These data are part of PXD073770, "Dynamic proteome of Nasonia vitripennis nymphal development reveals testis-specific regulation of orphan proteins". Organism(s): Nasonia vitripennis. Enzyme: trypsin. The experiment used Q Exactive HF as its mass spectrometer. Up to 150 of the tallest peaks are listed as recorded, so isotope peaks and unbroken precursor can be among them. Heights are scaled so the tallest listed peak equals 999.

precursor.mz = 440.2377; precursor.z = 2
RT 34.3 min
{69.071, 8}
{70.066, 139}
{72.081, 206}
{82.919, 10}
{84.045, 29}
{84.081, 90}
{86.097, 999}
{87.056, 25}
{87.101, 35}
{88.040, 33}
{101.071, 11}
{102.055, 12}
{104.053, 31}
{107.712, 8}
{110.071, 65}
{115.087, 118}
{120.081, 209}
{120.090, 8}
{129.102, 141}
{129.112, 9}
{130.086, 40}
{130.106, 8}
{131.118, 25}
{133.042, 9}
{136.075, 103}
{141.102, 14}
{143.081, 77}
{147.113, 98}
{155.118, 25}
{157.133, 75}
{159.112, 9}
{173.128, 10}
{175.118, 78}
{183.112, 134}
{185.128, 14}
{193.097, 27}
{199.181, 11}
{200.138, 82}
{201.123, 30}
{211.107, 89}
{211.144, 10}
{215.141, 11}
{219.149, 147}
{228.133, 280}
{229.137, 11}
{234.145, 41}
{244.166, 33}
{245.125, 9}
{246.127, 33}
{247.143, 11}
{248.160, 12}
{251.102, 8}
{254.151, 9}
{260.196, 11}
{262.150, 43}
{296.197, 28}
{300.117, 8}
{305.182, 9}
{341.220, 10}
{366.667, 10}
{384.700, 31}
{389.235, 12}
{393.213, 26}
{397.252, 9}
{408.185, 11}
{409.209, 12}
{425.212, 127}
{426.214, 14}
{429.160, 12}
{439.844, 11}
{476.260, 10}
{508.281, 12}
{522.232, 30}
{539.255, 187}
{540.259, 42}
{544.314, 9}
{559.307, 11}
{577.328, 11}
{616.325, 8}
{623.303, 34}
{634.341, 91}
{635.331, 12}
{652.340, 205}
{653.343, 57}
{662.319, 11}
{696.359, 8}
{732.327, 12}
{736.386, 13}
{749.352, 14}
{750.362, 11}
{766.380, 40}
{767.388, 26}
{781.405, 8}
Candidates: {"LNLNYSR": "confident"}
Mods: none
Elemental formula: C38H62N12O12
Calculated mass: 878.4610 Da
Explained intensity: 51%
Bond coverage: 6 of 6
Observed mass: 878.461 Da
What each peak is:
86.097	immonium L/I
87.056	immonium N
87.101	immonium L/I iso1
129.112	immonium R
136.075	immonium Y
175.118	y(1)
200.138	a(2)
211.107	b(2)-NH3
228.133	b(2)
229.137	b(2) iso1
245.125	y(2)-NH3
251.102	internal YS
262.150	y(2)
341.220	b(3)
408.185	y(3)-NH3
425.212	y(3)
426.214	y(3) iso1
522.232	y(4)-NH3
539.255	y(4)
540.259	y(4) iso1
652.340	y(5)
653.343	y(5) iso1
749.352	y(6)-NH3
750.362	y(6)-NH3 iso1
766.380	y(6)
767.388	y(6) iso1